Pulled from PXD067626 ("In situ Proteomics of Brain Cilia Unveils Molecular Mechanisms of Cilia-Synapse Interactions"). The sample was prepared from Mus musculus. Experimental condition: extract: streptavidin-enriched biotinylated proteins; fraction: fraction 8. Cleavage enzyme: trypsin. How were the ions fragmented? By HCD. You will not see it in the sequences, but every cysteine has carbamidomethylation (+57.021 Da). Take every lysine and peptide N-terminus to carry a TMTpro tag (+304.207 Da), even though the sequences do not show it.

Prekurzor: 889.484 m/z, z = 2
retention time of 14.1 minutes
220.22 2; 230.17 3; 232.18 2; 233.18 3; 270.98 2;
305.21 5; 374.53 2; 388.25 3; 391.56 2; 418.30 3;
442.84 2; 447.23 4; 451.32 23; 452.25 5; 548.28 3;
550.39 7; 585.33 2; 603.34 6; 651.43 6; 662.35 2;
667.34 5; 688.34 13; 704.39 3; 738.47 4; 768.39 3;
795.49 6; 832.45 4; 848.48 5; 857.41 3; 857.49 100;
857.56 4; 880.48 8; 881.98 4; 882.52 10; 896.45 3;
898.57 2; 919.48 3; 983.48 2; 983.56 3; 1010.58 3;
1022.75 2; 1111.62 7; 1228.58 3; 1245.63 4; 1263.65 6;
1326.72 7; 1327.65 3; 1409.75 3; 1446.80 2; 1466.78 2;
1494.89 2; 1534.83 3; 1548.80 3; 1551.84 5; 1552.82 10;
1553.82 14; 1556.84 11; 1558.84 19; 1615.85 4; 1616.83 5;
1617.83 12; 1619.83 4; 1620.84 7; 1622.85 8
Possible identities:
- M(+15.99)SQTQSGSTVK (0.99)
Molecular formula: C61[13C]14H130N16[15N]4O26S; Calculated monoisotopic mass: 1776.9537 Da; Cleavages seen: 9 of 10; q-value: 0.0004; Taxon: Achromobacter lyticus; Measured neutral mass: 1776.953 Da; Stretches of unproven order: S2-Q3
Marked peaks:
220.22 2 [unassigned]; 230.17 3 [unassigned]; 232.18 2 [unassigned]; 233.18 3 [unassigned]; 270.98 2 [unassigned];
305.21 5 [whole tag]; 374.53 2 [unassigned]; 388.25 3 [unassigned]; 391.56 2 [unassigned]; 418.30 3 [unassigned];
442.84 2 [unassigned]; 447.23 4 [unassigned]; 451.32 23 [y1]; 452.25 5 [b1]; 548.28 3 [unassigned];
550.39 7 [y2]; 585.33 2 [unassigned]; 603.34 6 [b3-CH4SO]; 651.43 6 [y3]; 662.35 2 [unassigned];
667.34 5 [b3]; 688.34 13 [unassigned]; 704.39 3 [b4-CH4SO]; 738.47 4 [y4]; 768.39 3 [b4];
795.49 6 [y5]; 832.45 4 [b5-CH4SO]; 848.48 5 [unassigned]; 857.41 3 [unassigned]; 857.49 100 [p-CH4SO++];
857.56 4 [unassigned]; 880.48 8 [p-H2O++]; 881.98 4 [unassigned]; 882.52 10 [y6]; 896.45 3 [b5];
898.57 2 [unassigned]; 919.48 3 [b6-CH4SO]; 983.48 2 [b6]; 983.56 3 [unassigned]; 1010.58 3 [y7];
1022.75 2 [unassigned]; 1111.62 7 [y8]; 1228.58 3 [b9]; 1245.63 4 [unassigned]; 1263.65 6 [b10-CH4SO];
1326.72 7 [y10]; 1327.65 3 [b10]; 1409.75 3 [unassigned]; 1446.80 2 [unassigned]; 1466.78 2 [unassigned];
1494.89 2 [unassigned]; 1534.83 3 [unassigned]; 1548.80 3 [unassigned]; 1551.84 5 [unassigned]; 1552.82 10 [unassigned];
1553.82 14 [unassigned]; 1556.84 11 [unassigned]; 1558.84 19 [unassigned]; 1615.85 4 [unassigned]; 1616.83 5 [unassigned];
1617.83 12 [unassigned]; 1619.83 4 [unassigned]; 1620.84 7 [unassigned]; 1622.85 8 [unassigned]